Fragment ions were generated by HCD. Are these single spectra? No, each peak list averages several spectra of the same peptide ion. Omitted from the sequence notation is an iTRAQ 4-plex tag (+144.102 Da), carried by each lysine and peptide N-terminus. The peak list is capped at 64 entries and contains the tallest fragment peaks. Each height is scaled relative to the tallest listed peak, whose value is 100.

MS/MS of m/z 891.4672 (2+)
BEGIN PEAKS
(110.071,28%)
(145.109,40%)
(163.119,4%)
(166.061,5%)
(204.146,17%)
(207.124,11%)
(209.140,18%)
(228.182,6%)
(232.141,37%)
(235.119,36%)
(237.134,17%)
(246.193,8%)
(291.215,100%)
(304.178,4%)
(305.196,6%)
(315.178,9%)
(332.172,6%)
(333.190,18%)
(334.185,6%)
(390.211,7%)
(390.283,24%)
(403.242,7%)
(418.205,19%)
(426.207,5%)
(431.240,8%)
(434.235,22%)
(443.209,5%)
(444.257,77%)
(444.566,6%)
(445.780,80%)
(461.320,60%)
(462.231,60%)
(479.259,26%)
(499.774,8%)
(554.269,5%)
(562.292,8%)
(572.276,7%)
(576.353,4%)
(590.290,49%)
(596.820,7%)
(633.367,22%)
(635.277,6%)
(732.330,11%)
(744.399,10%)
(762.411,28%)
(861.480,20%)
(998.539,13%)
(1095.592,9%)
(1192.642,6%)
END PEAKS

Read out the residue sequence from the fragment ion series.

Converting the precursor at m/z 891.4672 (2+) to neutral mass gives 1780.920 Da.

Beginning at water plus a proton (19.018), read the y ions from the C-terminus:
y1 291.215: +272.197 = K(+144.10)
y2 390.283: +99.068 = V
y3 461.320: +71.037 = A
y4 576.353: +115.033 = D
y5 633.367: +57.014 = G
y6 762.411: +129.044 = E
y7 861.480: +99.069 = V
y8 998.539: +137.059 = H
y9 1095.592: +97.053 = P
y10 1192.642: +97.050 = P
Last y -> MH+ (whole peptide): 589.29 = a stretch that the mass alone does not identify

b series, read from the N-terminus, beginning at a proton (1.007):
b1 232.141: +231.134 = S with the terminal +144.10
b2 333.190: +101.049 = T
b3 462.231: +129.041 = E
b4 590.290: +128.059 = Q

With a calculated mass of 1780.920 Da, STEQPPHVEGDAVK is the matched peptide.

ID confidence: 99%
Interpreted peaks: 291.22 (y1), 390.28 (y2), 461.32 (y3), 576.35 (y4), 633.37 (y5), 762.41 (y6), 861.48 (y7), 431.24 (y7 2+), 998.54 (y8), 499.77 (y8 2+), 1095.59 (y9), 1192.64 (y10), 596.82 (y10 2+), 232.14 (b1), 333.19 (b2), 462.23 (b3), 590.29 (b4), 744.40 (y6-H2O), 315.18 (b2-H2O), 572.28 (b4-H2O), 204.15 (a1), 305.20 (a2), 434.24 (a3), 562.29 (a4), 207.12 (int(PH-CO)), 209.14 (int(HV-CO)), 235.12 (int(PH)), 237.13 (int(HV)), 332.17 (int(PPH)), 334.19 (int(PHV)), 635.28 (int(PHVEGD)), 110.07 (imm. H), 145.11 (cleaved tag)